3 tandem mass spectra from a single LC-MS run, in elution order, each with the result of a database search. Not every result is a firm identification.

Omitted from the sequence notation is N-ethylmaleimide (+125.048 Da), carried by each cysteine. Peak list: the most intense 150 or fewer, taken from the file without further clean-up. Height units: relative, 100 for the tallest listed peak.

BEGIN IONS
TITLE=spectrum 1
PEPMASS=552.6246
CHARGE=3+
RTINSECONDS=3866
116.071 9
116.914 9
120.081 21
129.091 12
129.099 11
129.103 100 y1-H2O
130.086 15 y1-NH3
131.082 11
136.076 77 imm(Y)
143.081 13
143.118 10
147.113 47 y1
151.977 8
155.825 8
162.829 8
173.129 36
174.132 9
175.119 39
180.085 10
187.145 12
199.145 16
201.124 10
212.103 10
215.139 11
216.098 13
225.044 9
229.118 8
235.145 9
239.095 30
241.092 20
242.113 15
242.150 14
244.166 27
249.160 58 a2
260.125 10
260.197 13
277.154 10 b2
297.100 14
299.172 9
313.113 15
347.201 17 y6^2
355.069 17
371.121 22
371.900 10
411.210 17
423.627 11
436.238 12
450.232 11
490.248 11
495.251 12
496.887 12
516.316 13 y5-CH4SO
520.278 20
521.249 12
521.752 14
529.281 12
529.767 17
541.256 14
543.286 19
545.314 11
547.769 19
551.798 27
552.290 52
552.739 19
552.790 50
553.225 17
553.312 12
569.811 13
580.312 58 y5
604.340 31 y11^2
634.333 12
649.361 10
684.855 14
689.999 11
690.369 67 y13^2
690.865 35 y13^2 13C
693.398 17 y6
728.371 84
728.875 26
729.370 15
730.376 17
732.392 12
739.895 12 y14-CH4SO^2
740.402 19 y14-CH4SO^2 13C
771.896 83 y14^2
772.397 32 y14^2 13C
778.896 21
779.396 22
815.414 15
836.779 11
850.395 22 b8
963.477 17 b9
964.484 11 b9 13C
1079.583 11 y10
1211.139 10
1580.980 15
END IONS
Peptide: IYGDKSGEIITGM[+15.9949]KK
Confidence in the match: 0.85
Next best: none
Theoretical neutral mass: 1654.8600 Da
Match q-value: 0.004

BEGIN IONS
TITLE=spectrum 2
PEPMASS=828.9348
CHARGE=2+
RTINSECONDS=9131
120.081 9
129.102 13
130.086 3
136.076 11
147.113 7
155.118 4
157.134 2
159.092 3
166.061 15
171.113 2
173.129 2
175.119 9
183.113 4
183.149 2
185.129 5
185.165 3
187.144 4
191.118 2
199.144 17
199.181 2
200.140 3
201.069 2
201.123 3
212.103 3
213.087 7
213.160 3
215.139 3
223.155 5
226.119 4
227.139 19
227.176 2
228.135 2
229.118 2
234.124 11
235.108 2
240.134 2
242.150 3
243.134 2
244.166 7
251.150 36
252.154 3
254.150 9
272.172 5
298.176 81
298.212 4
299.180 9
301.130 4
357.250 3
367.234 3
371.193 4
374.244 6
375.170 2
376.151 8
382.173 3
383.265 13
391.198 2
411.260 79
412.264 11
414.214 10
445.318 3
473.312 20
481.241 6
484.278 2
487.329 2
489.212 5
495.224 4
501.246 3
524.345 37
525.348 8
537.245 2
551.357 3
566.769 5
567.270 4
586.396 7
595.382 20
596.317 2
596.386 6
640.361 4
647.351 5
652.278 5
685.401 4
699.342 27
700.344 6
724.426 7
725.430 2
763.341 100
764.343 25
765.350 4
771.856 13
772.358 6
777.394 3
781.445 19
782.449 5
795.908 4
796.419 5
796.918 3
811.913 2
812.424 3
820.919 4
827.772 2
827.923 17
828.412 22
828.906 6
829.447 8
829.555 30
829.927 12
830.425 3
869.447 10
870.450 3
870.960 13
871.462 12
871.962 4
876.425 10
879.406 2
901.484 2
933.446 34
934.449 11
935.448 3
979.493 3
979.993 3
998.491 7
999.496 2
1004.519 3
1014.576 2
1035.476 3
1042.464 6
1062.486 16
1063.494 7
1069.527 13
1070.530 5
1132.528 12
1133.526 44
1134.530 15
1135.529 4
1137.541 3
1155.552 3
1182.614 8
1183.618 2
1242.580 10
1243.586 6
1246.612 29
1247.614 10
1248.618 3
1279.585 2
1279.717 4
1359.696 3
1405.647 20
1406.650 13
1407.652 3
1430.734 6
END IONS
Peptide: unknown

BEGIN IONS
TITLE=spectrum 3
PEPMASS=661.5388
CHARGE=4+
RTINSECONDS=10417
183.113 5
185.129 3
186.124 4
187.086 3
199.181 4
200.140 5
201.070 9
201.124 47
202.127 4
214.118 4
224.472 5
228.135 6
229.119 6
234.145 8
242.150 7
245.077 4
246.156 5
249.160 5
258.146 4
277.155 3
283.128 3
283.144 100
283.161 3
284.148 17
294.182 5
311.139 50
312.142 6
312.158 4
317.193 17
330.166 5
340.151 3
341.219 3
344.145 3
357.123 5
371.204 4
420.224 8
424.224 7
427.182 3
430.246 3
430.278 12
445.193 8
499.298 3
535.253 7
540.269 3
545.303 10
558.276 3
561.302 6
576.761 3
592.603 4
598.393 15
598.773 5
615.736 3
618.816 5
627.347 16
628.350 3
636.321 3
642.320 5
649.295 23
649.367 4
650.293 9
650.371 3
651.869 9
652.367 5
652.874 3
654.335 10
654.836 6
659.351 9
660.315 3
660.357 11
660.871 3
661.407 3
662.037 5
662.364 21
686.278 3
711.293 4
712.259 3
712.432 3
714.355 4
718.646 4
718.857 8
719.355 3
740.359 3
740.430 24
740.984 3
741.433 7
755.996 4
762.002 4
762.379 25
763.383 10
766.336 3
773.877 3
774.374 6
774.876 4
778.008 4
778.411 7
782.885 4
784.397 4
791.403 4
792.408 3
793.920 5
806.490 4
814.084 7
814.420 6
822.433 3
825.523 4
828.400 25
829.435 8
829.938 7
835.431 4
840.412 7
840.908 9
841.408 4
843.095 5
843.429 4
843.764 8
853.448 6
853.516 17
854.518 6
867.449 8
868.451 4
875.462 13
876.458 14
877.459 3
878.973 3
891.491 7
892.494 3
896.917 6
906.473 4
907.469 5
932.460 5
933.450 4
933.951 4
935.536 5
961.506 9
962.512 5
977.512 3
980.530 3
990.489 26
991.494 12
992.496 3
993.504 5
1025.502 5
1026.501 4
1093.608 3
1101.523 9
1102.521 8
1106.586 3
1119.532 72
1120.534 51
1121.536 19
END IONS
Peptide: no peptide assigned
Several fragments fit a peptide of similar m/z: LRDIEILCQEADDAEAHPIIQK (4+), giving y5 598.393, b5 627.347, b6 740.430, y7 806.490, b7 853.516, y8 935.536

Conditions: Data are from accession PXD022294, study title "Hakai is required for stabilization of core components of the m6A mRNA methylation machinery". The specimen is from Drosophila melanogaster. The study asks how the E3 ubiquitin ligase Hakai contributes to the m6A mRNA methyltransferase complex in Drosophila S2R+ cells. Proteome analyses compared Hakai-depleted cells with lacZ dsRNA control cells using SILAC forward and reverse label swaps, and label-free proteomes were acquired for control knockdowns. Sample conditions: strain: S2R+; material: cells; genotype: control knockdown (lacZ dsRNA). Cleaved with trypsin. The measurements used Q Exactive Plus as the mass spectrometer and HCD for fragmentation.